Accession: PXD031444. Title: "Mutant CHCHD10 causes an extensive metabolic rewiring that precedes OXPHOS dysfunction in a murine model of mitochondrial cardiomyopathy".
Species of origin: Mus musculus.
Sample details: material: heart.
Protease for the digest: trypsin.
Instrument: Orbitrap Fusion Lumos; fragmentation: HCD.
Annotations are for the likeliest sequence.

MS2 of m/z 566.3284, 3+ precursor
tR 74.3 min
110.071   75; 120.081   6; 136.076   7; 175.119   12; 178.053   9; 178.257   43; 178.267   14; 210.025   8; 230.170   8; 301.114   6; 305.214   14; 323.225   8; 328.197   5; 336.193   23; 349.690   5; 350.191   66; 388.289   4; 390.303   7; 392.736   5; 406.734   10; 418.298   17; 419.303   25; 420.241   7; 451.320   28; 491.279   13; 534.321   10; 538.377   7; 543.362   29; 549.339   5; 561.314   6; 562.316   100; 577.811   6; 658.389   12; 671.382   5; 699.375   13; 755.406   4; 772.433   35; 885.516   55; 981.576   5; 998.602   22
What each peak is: y1 +R 175.12, y5 543.36, y6 +D 658.39, y7 +N 772.43, y8 +L 885.52, y9 +L 998.60, b1 +[TMTpro]-D 420.24, b2 +A 491.28, b3 +A 562.32, b4 +H 699.38, b4++ 350.19, b5++ +L 406.73, b8++ +LND 577.81, y7-NH3 755.41, y9-NH3 981.58, a3 534.32, a4 671.38, internal-NDA 301.11, immonium H 110.07, cleaved tag 305.21
Shortlist:
* [TMTpro]-DAAHLLNDALAIR - 99%
Modifications: a TMTpro tag on the N-terminus
Formula: C68[13C]7H126N20[15N]2O22
Intensity explained: 67%
From protein: Kinesin light chain 2 (Klc2, O88448)
Taxon: Mus musculus